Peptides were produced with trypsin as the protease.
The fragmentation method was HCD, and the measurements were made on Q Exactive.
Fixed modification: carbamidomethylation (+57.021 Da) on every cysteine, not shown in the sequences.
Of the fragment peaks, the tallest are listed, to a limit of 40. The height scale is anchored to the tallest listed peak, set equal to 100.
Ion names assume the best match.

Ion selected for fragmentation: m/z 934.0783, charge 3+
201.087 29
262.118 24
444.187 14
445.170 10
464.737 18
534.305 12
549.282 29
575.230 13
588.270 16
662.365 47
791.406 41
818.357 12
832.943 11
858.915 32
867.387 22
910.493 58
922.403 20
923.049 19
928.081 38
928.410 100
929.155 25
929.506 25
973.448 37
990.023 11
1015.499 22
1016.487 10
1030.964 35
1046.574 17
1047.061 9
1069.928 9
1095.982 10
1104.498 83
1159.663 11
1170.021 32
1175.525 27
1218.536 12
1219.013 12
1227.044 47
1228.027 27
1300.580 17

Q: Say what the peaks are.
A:
* 549.282 = y5
* 662.365 = y6 +L
* 791.406 = y7 +E
* 464.737 = y8^2 +H
* 1015.499 = y9 +S
* 1175.525 = y10 +C
* 588.270 = y10^2
* 858.915 = y15^2
* 973.448 = y17^2 +ND
* 1030.964 = y18^2 +D
* 1104.498 = y19^2 +F
* 1170.021 = y20^2 +M
* 1227.044 = y21^2 +N
* 818.357 = y21^3
* 1300.580 = y22^2 +F
* 867.387 = y22^3
* 201.087 = b2 +EA
* 1069.928 = b18^2
* 1095.982 = y19-NH3^2
* 1218.536 = y21-NH3^2
* 444.187 = b4-H2O
* 445.170 = b4-NH3
* 575.230 = b5-H2O
* 928.081 = precursor-H2O^3
* 928.410 = precursor-NH3^3
* 262.118 = int FN

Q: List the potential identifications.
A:
- EAFNMFDNDRNGTICSHELGSVMR, 99%